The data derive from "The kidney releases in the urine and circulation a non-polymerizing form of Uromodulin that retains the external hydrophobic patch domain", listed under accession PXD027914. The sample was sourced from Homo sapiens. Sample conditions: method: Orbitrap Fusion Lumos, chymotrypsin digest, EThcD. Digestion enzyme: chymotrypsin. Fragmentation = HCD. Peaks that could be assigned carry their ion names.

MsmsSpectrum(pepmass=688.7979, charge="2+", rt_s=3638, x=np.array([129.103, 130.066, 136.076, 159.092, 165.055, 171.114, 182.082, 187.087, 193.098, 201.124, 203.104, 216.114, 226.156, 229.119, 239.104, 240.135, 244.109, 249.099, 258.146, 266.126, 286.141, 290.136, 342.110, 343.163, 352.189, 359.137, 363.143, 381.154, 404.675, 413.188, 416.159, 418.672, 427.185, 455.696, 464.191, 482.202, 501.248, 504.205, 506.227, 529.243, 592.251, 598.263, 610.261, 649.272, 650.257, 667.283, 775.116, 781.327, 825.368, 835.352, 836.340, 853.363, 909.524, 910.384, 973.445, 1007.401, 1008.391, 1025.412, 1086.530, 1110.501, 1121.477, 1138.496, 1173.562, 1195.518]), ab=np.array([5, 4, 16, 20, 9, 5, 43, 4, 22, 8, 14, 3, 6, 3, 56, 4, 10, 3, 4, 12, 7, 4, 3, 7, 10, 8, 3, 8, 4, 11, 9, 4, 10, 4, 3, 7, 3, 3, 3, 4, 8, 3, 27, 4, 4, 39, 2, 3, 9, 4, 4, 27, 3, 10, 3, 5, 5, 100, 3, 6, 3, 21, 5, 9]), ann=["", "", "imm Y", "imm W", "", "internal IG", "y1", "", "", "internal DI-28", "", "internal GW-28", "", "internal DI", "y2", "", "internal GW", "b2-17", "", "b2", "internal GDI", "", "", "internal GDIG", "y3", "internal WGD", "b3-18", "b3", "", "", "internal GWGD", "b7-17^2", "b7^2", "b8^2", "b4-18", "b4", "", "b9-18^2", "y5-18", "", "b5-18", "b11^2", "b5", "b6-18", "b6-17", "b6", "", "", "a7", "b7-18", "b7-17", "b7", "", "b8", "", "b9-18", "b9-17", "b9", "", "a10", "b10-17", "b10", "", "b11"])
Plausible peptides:
- HQDTQGWGDIGY (confidence 99%)
Formula: C60H81N17O21 | Calculated mass: 1375.5793 Da | Matched intensity: 82% | Cleavages seen: 10 of 11 | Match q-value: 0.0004 | Order not fixed by the main ion series: H1-Q2